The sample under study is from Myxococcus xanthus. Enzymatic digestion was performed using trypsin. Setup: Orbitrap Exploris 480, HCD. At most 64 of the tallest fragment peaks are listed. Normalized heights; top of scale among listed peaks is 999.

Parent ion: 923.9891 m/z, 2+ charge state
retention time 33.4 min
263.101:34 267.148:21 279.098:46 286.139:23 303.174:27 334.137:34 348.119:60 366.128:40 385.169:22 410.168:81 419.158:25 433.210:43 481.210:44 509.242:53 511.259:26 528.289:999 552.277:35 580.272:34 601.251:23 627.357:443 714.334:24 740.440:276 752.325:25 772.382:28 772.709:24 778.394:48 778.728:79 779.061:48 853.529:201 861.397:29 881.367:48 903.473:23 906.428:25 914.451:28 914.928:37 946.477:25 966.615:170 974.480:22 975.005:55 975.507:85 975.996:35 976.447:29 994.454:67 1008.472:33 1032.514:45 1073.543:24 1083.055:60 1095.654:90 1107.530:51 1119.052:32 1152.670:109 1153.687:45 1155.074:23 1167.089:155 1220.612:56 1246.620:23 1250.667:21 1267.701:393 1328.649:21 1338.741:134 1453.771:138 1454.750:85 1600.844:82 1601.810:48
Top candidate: VFFDADGELLIVPQAGR, very high
Modified residues: none
Formula: C85H131N21O25
Calculated mass: 1845.9625 Da
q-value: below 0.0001
From protein: Homogentisate 1,2-dioxygenase (hmgA, Q1D8L9)
Species: Myxococcus xanthus
Order not fixed by the main ion series: V1-F2, P13-Q14, A15-R17
Assigned peaks:
263.101 → int. FD
303.174 → y3
334.137 → int. FDA
410.168 → int. FFD
481.210 → int. FFDA
509.242 → b4
511.259 → y5-NH3
528.289 → y5
580.272 → b5
627.357 → y6
740.440 → y7
752.325 → b7
853.529 → y8
881.367 → b8
966.615 → y9
976.447 → b9-H2O
994.454 → b9
1095.654 → y10
1107.530 → b10
1152.670 → y11
1220.612 → b11
1250.667 → y12-NH3
1267.701 → y12
1338.741 → y13
1453.771 → y14
1600.844 → y15